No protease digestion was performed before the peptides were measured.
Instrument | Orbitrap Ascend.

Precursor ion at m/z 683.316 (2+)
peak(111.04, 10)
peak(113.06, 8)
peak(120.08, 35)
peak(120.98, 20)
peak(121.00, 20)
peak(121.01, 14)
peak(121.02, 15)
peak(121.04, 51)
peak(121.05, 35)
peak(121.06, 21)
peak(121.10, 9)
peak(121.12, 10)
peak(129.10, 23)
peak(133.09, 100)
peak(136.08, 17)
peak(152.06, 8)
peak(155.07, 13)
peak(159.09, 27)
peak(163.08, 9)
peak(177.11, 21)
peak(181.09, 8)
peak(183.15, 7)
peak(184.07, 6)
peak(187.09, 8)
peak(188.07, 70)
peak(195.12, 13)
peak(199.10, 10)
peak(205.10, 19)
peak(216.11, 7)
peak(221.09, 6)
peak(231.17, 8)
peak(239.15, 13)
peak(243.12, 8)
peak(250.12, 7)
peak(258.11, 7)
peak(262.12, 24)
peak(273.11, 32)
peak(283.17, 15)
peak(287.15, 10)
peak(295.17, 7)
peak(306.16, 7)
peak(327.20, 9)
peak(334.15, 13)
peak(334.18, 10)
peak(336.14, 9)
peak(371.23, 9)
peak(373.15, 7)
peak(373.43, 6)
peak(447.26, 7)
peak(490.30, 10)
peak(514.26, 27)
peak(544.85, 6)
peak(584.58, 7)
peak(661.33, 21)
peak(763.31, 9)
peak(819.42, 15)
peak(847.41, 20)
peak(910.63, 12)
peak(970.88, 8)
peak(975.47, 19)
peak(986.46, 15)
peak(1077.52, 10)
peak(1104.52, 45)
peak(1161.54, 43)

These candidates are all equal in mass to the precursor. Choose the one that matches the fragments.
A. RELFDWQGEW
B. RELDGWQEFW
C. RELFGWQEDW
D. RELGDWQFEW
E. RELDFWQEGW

Candidate E: RELDFWQEGW.

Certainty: 99%
Peak annotations: imm F = 120.08, imm W = 159.09, y1-18 = 187.09, y1 = 205.10, y2 = 262.12, y3-18 = 373.15, b4 = 514.26, b5 = 661.33, a6 = 819.42, b6 = 847.41, b7 = 975.47, b8 = 1104.52, b9 = 1161.54